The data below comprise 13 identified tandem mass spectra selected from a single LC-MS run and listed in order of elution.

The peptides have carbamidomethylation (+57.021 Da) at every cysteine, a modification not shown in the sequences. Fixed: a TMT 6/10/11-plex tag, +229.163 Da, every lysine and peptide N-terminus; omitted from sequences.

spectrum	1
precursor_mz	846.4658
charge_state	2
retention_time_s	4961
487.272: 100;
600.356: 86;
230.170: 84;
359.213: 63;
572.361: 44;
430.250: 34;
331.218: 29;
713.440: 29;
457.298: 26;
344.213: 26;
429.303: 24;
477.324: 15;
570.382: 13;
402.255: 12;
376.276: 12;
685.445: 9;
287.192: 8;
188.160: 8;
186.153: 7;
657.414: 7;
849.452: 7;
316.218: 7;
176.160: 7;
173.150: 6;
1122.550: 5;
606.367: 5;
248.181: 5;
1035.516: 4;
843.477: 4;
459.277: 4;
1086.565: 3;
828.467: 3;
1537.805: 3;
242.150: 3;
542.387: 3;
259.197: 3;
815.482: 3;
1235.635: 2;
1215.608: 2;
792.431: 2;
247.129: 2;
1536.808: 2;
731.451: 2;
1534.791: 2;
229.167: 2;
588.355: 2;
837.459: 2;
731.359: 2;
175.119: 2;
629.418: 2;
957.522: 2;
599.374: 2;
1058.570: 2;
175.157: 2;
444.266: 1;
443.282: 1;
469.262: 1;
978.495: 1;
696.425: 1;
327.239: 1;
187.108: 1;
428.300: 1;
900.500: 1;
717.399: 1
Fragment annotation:
ion	m/z
y1	376.276
y2	477.324
y3	606.367
y5	792.431
y6	849.452
y7	978.495
y8	1035.516
y9	1122.550
y10	1235.635
b1	287.192
b2	344.213
b3	457.298
b4	570.382
b5	657.414
b7	843.477
b8	900.500
b9	957.522
b10	1086.565
b11	1215.608
y3-H2O	588.355
y4-H2O	717.399
b6-H2O	696.425
a1	259.197
a2	316.218
a3	429.303
a4	542.387
a5	629.418
a7	815.482
a10	1058.570
parent-H2O++	837.459
whole tag	230.170
Putative peptide: GGILSGEGGEETK (almost certain)

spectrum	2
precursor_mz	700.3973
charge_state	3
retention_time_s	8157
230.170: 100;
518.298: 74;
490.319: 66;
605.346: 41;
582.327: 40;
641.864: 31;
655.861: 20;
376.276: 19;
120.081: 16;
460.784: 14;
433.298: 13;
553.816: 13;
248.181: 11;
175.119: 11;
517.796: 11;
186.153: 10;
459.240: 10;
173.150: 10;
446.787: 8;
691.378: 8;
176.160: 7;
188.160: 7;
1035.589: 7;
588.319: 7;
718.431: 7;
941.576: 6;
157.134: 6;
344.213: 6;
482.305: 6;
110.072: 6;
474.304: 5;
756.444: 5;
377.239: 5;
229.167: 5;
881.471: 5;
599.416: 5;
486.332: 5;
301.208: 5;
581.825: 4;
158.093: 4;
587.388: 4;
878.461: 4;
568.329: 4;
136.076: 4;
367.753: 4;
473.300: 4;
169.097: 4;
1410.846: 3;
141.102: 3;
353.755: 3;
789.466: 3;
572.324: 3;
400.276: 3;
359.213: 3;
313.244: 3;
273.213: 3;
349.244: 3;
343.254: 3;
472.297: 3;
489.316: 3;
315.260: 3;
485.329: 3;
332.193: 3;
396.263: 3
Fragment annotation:
ion	m/z
y1	376.276
y2	433.298
y3	490.319
y4	605.346
y5	718.431
y6	789.466
b1	377.239
b2++	367.753
b3++	396.263
b4++	460.784
b5	1035.589
b5++	518.298
b6++	553.816
b7++	582.327
b8++	655.861
b9++	691.378
y4-NH3	588.319
a1	349.244
immonium F	120.081
whole tag	230.170
Putative peptide: FKGEDAGFAIN[Deamidated]GGK (almost certain)

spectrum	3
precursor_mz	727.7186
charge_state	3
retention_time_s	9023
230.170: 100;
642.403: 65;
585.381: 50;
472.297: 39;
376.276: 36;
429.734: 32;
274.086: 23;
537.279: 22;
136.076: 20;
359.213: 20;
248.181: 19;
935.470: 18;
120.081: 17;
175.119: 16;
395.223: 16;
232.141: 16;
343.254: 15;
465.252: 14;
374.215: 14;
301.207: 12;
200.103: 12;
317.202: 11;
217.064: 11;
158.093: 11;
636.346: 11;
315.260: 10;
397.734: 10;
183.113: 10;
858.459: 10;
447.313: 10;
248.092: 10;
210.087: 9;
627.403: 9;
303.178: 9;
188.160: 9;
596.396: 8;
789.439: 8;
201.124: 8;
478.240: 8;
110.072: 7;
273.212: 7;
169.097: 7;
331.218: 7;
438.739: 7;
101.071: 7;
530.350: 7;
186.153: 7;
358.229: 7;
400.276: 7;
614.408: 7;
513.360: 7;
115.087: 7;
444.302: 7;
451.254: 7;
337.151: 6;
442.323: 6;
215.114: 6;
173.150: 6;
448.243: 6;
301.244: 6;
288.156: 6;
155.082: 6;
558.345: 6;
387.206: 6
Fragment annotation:
ion	m/z
y1	175.119
y2	232.141
y3	303.178
y4	374.215
y5	537.279
y6	636.346
y9	935.470
b1	359.213
b2	472.297
b3	585.381
b4	642.403
b5	789.439
y1-NH3	158.093
y2-NH3	215.114
b6-H2O	858.459
a1	331.218
a2	444.302
a4	614.408
int(AAG)	200.103
immonium Q	101.071
immonium Y	136.076
whole tag	230.170
Putative peptide: ELLGM[Oxidation]SAAQVGNQVYAAGR as its M+1 isotope (almost certain)

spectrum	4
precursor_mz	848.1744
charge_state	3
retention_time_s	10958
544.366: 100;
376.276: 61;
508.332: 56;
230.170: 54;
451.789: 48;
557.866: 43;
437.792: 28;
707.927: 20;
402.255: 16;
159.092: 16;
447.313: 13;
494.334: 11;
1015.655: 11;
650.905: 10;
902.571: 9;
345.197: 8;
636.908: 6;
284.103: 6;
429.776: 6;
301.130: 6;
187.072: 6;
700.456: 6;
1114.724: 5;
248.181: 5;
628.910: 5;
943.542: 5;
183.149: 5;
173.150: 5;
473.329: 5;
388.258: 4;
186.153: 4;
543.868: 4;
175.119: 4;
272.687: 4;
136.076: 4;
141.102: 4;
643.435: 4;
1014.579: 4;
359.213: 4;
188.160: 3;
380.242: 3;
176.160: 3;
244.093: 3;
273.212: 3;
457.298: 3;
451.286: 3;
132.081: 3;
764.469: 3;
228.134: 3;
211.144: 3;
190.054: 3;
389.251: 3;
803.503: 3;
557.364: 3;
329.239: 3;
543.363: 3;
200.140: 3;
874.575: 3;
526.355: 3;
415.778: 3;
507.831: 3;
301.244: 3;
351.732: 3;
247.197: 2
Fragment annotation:
ion	m/z
y1	376.276
y2	447.313
y3	544.366
y3++	272.687
y4	643.435
y5	700.456
y8	943.542
y9	1014.579
b1	345.197
b2++	351.732
b3	803.503
b3++	402.255
b4	902.571
b4++	451.789
b5	1015.655
b5++	508.332
b6	1114.724
b6++	557.866
b7++	650.905
b8++	707.927
b9++	764.469
y3-H2O	526.355
a4	874.575
int(GE)	187.072
int(NL-CO)	200.140
int(NL)	228.134
int(GGE)	244.093
int(WN)	301.130
immonium W	159.092
whole tag	230.170
Putative peptide: DKTVIVWNLAGGEGVPAK as its M+1 isotope (almost certain)

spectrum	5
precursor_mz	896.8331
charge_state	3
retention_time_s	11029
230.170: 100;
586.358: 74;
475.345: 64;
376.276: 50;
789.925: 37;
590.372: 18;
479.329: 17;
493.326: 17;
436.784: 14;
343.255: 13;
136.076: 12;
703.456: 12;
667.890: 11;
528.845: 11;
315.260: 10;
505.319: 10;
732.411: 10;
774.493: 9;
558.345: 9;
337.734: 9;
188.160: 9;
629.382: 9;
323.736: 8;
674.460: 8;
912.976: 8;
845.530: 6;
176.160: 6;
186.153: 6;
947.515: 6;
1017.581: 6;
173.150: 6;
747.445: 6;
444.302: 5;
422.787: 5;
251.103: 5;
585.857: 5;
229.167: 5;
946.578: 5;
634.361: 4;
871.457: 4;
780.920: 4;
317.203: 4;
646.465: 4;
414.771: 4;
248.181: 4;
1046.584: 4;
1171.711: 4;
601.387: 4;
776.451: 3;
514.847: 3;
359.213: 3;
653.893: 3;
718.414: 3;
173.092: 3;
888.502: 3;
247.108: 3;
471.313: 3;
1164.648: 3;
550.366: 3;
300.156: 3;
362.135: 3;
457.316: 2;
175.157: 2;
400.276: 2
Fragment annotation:
ion	m/z
y1	376.276
y2	475.345
y3	590.372
y4	703.456
y5	774.493
y6	845.530
y7	946.578
b1	317.203
b2	674.460
b2++	337.734
b4++	436.784
b5++	493.326
b6++	528.845
b7	1171.711
b7++	586.358
b8++	667.890
b9++	732.411
b10++	789.925
b11++	871.457
b10-H2O++	780.920
b12-H2O++	912.976
a2	646.465
int(TA)	173.092
int(LAD)	300.156
immonium Y	136.076
whole tag	230.170
Putative peptide: SKPTLADYEDYTAALDVK as its M+1 isotope (almost certain)

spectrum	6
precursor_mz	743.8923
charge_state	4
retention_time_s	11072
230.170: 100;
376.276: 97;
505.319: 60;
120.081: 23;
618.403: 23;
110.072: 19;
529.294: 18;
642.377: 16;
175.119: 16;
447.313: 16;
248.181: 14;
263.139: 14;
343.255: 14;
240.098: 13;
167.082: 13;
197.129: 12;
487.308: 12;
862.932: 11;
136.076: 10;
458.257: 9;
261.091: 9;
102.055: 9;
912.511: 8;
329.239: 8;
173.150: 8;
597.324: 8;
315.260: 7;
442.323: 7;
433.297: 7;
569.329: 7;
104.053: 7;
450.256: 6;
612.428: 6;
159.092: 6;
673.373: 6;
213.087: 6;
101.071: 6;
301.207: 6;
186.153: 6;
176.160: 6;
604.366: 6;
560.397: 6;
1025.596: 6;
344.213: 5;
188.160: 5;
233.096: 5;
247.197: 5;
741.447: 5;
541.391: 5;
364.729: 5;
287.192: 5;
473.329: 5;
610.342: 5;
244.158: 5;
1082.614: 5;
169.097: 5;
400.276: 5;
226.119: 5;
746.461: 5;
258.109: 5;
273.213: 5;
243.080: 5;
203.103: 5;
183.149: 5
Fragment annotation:
ion	m/z
y1	376.276
y2	505.319
y3	618.403
y4	746.461
b1	344.213
b2	458.257
b3	529.294
b4	642.377
b5	741.447
b7	912.511
b8	1025.596
b9	1082.614
b10++	610.342
b14++	862.932
y2-H2O	487.308
y2-H2O++	244.158
y4-H2O++	364.729
int(ME-CO)	233.096
int(EQ-H2O)	240.098
int(ME-H2O)	243.080
int(EQ)	258.109
int(ME)	261.091
immonium Q	101.071
immonium E	102.055
immonium M	104.053
immonium H	110.072
immonium F	120.081
whole tag	230.170
Putative peptide: NNAIVGNIGHFDNEIQMEQLEK as its M+1 isotope (almost certain)

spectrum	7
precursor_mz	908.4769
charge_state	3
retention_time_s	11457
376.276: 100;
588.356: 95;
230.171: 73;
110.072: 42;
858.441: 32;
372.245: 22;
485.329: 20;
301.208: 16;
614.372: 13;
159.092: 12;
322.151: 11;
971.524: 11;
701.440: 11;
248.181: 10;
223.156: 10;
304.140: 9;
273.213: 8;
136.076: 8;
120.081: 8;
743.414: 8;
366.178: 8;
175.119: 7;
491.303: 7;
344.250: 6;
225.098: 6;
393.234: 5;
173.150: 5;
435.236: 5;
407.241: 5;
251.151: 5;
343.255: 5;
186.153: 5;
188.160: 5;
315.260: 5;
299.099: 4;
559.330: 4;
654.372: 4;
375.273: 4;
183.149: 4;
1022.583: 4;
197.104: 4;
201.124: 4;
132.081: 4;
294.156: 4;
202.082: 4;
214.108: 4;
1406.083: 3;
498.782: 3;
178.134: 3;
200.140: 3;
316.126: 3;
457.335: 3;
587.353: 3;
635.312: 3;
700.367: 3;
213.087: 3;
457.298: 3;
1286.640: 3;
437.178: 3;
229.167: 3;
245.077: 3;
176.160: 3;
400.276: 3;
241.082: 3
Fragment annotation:
ion	m/z
y1	376.276
y2	491.303
y3	588.356
y4	701.440
y7	1022.583
b1	301.208
b2	372.245
b3	485.329
b4	614.372
b5	743.414
b6	858.441
b7	971.524
b10	1286.640
a1	273.213
a2	344.250
a3	457.335
int(SH-CO)	197.104
int(IS)	201.124
int(SN)	202.082
int(DP)	213.087
int(HI-CO)	223.156
int(SH)	225.098
int(ED)	245.077
int(HI)	251.151
int(PSH-H2O)	304.140
int(SNN)	316.126
int(PSH)	322.151
int(PSHI)	435.236
int(DPSH)	437.178
immonium H	110.072
immonium W	159.092
whole tag	230.171
Putative peptide: AAIEEDISNNIWDPSHIPDK as its M+1 isotope (almost certain)

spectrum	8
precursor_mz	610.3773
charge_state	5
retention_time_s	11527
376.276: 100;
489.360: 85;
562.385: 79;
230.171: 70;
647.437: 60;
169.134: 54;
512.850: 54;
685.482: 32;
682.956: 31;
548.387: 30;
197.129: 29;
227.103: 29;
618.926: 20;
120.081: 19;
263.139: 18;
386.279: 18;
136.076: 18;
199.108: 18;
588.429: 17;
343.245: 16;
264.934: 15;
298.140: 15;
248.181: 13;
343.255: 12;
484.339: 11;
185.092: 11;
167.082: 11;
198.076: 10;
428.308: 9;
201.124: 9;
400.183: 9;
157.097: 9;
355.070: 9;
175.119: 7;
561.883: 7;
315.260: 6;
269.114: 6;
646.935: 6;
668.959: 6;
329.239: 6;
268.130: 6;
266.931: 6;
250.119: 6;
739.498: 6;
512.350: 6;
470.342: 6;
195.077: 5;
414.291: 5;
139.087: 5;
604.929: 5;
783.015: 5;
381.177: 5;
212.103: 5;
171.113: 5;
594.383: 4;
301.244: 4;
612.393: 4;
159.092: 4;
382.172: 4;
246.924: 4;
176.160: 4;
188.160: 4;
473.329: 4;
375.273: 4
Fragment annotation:
ion	m/z
y1	376.276
y2	489.360
y3	588.429
y4	685.482
y4++	343.245
b1	343.255
b2	414.291
b3++	386.279
b5++	484.339
b6++	512.850
b7++	562.385
b8++	618.926
b9++	647.437
b10++	682.956
b11++	739.498
b12++	783.015
a1	315.260
int(VG)	157.097
int(SP-H2O)	167.082
int(PV-CO)	169.134
int(IG)	171.113
int(SP)	185.092
int(PV)	197.129
int(TP)	199.108
int(LS)	201.124
int(NP)	212.103
int(PE)	227.103
int(PEA)	298.140
int(PSTN)	400.183
whole tag	230.171
Putative peptide: IAKPVGVIGALSPSTNPEATPVIK as its M+1 isotope (almost certain)

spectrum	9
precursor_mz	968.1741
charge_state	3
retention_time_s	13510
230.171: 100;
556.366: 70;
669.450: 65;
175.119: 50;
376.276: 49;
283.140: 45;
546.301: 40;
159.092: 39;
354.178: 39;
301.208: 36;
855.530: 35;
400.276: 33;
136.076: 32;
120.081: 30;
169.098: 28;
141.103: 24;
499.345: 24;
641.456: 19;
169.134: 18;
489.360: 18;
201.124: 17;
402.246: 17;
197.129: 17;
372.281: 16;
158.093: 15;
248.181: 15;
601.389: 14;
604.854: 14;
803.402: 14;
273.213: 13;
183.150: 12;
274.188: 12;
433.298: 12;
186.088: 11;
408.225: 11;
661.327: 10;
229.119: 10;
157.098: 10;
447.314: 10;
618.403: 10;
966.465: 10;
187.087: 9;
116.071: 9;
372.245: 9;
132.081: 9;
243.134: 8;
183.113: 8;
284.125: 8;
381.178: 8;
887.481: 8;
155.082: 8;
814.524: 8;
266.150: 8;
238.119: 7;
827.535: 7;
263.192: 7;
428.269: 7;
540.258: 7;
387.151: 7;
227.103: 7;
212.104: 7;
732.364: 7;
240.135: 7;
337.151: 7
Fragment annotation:
ion	m/z
y1	175.119
y2	274.188
y4	402.246
y6	546.301
y7	661.327
y8	732.364
y9	803.402
y10	966.465
b1	301.208
b2	400.276
b3	499.345
b4	556.366
b5	669.450
b6	855.530
y1-NH3	158.093
a1	273.213
a2	372.281
a5	641.456
a6	827.535
int(PA-CO)	141.103
int(VG)	157.098
int(PA)	169.098
int(AN)	186.088
int(DI-CO)	201.124
int(DI)	229.119
int(IE)	243.134
int(PAN)	283.140
int(PANA)	354.178
int(VGDD)	387.151
immonium Y	136.076
immonium W	159.092
whole tag	230.171
Putative peptide: AVVGIWPANAVGDDIEVYAADGSGAVR as its M+1 isotope (almost certain)

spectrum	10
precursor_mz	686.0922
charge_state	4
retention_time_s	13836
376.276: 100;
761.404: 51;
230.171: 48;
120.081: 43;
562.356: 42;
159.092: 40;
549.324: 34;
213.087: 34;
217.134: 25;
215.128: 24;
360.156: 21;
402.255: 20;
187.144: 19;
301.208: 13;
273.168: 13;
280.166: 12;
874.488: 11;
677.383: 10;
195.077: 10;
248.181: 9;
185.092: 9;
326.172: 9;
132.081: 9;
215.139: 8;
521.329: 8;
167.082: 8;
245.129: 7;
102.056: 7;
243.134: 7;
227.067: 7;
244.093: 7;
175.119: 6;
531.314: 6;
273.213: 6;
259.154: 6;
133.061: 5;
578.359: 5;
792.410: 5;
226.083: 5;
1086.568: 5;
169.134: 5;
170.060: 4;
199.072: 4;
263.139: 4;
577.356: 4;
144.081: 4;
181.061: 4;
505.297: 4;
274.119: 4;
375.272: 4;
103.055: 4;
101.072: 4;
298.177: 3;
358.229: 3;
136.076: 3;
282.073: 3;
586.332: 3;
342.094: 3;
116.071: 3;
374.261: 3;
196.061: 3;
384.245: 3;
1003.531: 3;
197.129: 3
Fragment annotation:
ion	m/z
y1	376.276
y2	562.356
y3	677.383
y4	792.410
b1	301.208
b2	402.255
b3	549.324
b5	761.404
b6	874.488
b7	1003.531
y2-NH3++	273.168
b2-H2O	384.245
b3-H2O	531.314
b8-H2O	1086.568
a1	273.213
a2	374.261
a3	521.329
int(PD-CO)	185.092
int(TI-CO)	187.144
int(TI-H2O)	197.129
int(PD)	213.087
int(TI)	215.139
int(FP-CO)	217.134
int(IE)	243.134
int(DQ)	244.093
int(FP)	245.129
int(PDI)	326.172
int(FPD)	360.156
immonium Q	101.072
immonium E	102.056
immonium F	120.081
immonium W	159.092
whole tag	230.171
Putative peptide: ATFPDIETIEDPFDQDDWK as its M+1 isotope (almost certain)

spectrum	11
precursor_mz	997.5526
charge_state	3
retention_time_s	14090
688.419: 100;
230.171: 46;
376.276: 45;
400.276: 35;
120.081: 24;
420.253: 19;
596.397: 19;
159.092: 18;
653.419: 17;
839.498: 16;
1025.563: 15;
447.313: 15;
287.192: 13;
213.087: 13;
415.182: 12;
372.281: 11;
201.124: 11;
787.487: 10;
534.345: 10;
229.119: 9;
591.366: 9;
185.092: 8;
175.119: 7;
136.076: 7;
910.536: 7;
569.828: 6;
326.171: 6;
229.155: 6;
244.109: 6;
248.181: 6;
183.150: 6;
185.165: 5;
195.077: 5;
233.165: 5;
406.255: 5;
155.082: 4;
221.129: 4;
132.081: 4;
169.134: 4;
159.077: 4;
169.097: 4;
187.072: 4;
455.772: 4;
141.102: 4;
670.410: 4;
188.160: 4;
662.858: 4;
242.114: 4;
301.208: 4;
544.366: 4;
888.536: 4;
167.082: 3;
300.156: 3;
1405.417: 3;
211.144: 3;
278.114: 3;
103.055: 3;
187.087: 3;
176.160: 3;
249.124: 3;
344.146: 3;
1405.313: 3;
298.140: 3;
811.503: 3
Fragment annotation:
ion	m/z
y1	376.276
y2	447.313
y3	534.345
y4	591.366
y5	688.419
y6	787.487
y7	888.536
b1	287.192
b2	400.276
b4	596.397
b5	653.419
b6	839.498
b7	910.536
b8	1025.563
y5-H2O	670.410
a2	372.281
a6	811.503
int(PG)	155.082
int(AS)	159.077
int(IP-CO)	183.150
int(AD)	187.072
int(TV)	201.124
int(IP)	211.144
int(TF-CO)	221.129
int(DI)	229.119
int(PGS)	242.114
int(GW)	244.109
int(TF)	249.124
int(ADI)	300.156
int(DID)	344.146
int(ADID)	415.182
immonium F	120.081
immonium W	159.092
whole tag	230.171
Putative peptide: GIPVGWADIDASTFIVETTVPGSAK as its M+1 isotope (almost certain)

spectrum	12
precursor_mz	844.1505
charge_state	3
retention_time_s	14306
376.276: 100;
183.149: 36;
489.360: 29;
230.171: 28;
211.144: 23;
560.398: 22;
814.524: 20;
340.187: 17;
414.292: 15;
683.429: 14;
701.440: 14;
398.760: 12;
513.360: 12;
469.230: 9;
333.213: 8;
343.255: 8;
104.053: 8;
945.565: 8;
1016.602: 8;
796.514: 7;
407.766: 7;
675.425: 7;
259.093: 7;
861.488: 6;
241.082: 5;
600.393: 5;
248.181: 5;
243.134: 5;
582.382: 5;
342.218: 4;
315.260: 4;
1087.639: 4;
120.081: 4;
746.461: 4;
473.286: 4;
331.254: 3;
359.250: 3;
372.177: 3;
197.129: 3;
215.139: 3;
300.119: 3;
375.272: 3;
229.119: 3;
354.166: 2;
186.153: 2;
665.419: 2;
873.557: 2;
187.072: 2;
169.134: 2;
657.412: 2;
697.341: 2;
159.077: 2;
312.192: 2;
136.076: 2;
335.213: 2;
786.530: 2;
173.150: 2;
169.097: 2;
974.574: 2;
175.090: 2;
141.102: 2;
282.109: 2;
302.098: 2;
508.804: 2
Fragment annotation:
ion	m/z
y1	376.276
y2	489.360
y3	560.398
y4	675.425
y5	746.461
y6	861.488
y7	974.574
b1	343.255
b2	414.292
b3	513.360
b4	600.393
b5	701.440
b6	814.524
b7	945.565
b8	1016.602
b9	1087.639
y1-NH3	359.250
y4-H2O	657.412
b4-H2O	582.382
b5-H2O	683.429
b6-H2O	796.514
a1	315.260
a6	786.530
int(AP-CO)	141.102
int(DA-CO)	159.077
int(AP)	169.097
int(PL-CO)	183.149
int(DA)	187.072
int(TL-H2O)	197.129
int(PL)	211.144
int(TL)	215.139
int(LD)	229.119
int(EE-H2O)	241.082
int(LE)	243.134
int(EE)	259.093
int(DAD)	302.098
int(PLE)	340.187
int(LEE-H2O)	354.166
int(LEE)	372.177
int(PLEE)	469.230
int(PLEELD)	697.341
immonium M	104.053
whole tag	230.171
Putative peptide: LAVSTLMAAPLEELDADAIK as its M+1 isotope (almost certain)

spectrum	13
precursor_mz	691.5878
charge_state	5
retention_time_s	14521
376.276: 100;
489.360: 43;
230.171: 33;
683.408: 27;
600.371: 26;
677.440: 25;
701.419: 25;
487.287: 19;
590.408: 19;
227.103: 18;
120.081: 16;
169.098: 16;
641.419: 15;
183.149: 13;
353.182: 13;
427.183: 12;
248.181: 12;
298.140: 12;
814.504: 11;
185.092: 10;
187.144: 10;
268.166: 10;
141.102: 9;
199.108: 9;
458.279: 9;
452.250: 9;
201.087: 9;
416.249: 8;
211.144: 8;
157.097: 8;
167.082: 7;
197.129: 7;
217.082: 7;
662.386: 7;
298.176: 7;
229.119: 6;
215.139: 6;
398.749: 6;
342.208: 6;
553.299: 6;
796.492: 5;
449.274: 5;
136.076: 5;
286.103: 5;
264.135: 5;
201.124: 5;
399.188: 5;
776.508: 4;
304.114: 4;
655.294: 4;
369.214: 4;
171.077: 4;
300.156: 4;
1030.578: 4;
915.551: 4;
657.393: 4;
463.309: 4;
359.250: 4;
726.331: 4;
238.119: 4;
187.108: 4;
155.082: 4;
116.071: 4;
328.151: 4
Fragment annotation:
ion	m/z
y1	376.276
y2	489.360
y3	590.408
y4	677.440
y5	776.508
b1	416.249
b2	487.287
b3	600.371
b4	701.419
b5	814.504
b6	915.551
b7	1030.578
y1-NH3	359.250
b4-H2O	683.408
b5-H2O	796.492
int(PA-CO)	141.102
int(SP-CO)	157.097
int(SP-H2O)	167.082
int(PA)	169.098
int(PL-CO)	183.149
int(SP)	185.092
int(VS)	187.108
int(LT-CO)	187.144
int(LT-H2O)	197.129
int(TP)	199.108
int(EA)	201.087
int(VT)	201.124
int(PL)	211.144
int(LT)	215.139
int(TD)	217.082
int(PE)	227.103
int(EV)	229.119
int(PAV)	268.166
int(TDS-H2O)	286.103
int(PEA)	298.140
int(SPL)	298.176
int(AEV)	300.156
int(TDS)	304.114
int(TPE)	328.151
int(PSPA)	353.182
int(PAVT)	369.214
int(TPEA)	399.188
int(PEAE)	427.183
int(PSPAV)	452.250
int(PSPAVT)	553.299
int(PEAEVE)	655.294
whole tag	230.171
Putative peptide: WALTITDSPLPSPAVTPEAEVEAAVSTIK as its M+2 isotope (highly likely)

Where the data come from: Material from Emiliania huxleyi was analysed. The protein sample was treated with trypsin for digestion. The peptide ions were fragmented by HCD; the mass spectrometer was Q Exactive HF.